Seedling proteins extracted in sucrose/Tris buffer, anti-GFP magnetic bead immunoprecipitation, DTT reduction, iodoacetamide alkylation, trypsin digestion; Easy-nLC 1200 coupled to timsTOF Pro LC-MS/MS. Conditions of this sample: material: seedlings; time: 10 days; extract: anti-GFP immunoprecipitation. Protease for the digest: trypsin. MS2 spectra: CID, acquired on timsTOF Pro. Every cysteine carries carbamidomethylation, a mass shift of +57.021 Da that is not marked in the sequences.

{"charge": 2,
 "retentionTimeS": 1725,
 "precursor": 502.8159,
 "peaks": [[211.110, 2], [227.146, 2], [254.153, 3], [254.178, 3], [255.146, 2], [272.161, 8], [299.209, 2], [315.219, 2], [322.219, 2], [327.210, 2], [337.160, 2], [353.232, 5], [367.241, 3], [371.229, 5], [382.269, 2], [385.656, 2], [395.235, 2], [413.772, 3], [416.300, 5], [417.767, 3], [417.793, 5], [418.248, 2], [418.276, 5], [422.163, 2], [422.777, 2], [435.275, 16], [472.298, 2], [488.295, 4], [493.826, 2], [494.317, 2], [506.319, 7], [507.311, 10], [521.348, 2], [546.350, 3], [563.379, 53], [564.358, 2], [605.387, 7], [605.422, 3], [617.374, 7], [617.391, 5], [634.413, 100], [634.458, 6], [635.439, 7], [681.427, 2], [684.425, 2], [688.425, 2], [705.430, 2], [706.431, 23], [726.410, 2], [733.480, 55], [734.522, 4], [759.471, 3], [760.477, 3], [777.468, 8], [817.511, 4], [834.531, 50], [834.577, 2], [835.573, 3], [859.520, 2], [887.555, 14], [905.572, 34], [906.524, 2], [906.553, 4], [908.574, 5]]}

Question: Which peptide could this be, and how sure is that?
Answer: {"VATVAFLRK": 0.99}

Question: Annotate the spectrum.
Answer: 254.15 = b3-H2O; 272.16 = b3; 367.24 = y6 2+; 371.23 = b4; 416.30 = y3; 417.77 = y7 2+; 494.32 = precursor-NH3 2+; 546.35 = y4-NH3; 563.38 = y4; 617.37 = y5-NH3; 634.41 = y5; 684.43 = b7-H2O; 733.48 = y6; 817.51 = y7-NH3; 834.53 = y7; 887.56 = y8-H2O; 905.57 = y8